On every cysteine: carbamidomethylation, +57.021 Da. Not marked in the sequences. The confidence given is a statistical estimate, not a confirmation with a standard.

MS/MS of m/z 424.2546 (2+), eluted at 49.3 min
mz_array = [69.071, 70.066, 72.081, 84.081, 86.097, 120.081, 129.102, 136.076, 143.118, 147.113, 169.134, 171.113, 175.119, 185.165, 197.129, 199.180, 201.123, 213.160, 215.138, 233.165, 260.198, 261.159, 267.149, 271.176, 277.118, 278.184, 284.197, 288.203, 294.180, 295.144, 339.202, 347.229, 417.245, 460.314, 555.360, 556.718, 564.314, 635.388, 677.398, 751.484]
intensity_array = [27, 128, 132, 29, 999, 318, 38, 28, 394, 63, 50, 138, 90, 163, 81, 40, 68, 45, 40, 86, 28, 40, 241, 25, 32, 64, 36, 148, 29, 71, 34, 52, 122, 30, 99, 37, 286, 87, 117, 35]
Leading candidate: GLIFEIR
Conf.: firm, 99%
Modified residues: none | Precursor error: -2.0 ppm | Share of listed intensity explained: 63% | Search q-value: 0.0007 | Protein match: PX domain-containing protein (PSYICH_LOCUS8778, A0A9P0CZ32) | Position in protein: 11-17 | Neutral mass: 846.495 Da | Order not shown by the fragments: G1-L2
Labelled peaks: 175.119: y_1 | 288.203: y_2 | 417.245: y_3 | 564.314: y_4 | 677.398: y_5 | 339.202: y_5^2+ | 171.113: b_2 | 284.197: b_3 | 271.176: y_2-17 | 143.118: a_2 | 233.165: int IF-28 | 261.159: int IF | 277.118: int FE | 86.097: imm L/I | 120.081: imm F

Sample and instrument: The specimen is from Psylliodes chrysocephalus. Recorded for this sample: material: whole body, adult females (pool of 4). Protease: trypsin. Instrument and fragmentation method: Q Exactive, HCD.